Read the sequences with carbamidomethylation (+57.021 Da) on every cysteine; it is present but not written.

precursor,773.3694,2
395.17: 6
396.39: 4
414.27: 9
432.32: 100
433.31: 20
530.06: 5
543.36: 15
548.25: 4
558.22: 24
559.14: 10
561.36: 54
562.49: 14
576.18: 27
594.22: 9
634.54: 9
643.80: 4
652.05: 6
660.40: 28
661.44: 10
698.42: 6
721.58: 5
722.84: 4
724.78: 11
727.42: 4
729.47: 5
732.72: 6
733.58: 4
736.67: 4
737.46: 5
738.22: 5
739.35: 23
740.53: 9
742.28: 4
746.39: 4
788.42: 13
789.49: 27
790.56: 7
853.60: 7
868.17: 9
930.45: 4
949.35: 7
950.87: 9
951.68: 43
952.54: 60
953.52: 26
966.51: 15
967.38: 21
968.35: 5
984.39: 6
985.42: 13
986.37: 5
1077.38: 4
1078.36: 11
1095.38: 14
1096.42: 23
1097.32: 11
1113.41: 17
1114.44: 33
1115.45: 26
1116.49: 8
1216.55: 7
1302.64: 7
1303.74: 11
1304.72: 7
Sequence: ELSTYYQ[Deamidated]VEPSTK
Estimated probability: 0.98
Modified residues: deamidation on Q7 | Calculated mass: 1544.7246 Da | Error: -0.2 ppm | Intensity explained: 57% | From protein: Ryanodine receptor 2 (Ryr2, E9Q401) | Neutral mass: 1544.724 Da | Residues the ladder does not order: E1-L2, T4-Y5, P10-K13
Marked peaks:
m/z 395.17: y7(2+)
m/z 414.27: y4-18 or b4-17
m/z 432.32: y4
m/z 433.31: y4 M+1
m/z 543.36: y5-18
m/z 561.36: y5
m/z 562.49: y5 M+1
m/z 594.22: b5
m/z 660.40: y6
m/z 661.44: y6 M+1
m/z 729.47: a6
m/z 739.35: b6-18
m/z 740.53: b6-18 M+1
m/z 789.49: y7
m/z 790.56: y7 M+1
m/z 952.54: y8
m/z 953.52: y8 M+1
m/z 985.42: b8
m/z 986.37: b8 M+1
m/z 1114.44: b9
m/z 1115.45: b9 M+1
m/z 1216.55: y10
m/z 1303.74: y11
m/z 1304.72: y11 M+1

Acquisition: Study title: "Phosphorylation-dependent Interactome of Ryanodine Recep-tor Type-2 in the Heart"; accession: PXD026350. The sample is from Mus musculus. The study maps proteins that bind the cardiac ryanodine receptor RyR2 in mouse ventricles and asks how phosphorylation at serine 2814 changes these interactions. Wild-type ventricular lysates were pulled down with anti-RyR2 antibody, IgG isotype control or beads only. Parallel anti-RyR2 pull-downs were done from wild-type, S2814A (non-phosphorylatable) and S2814D (phosphomimetic) knock-in mice. Digest: trypsin. Instrument and fragmentation method: LTQ Orbitrap Discovery, CID. The fragment scans are low resolution (about ±0.5 m/z).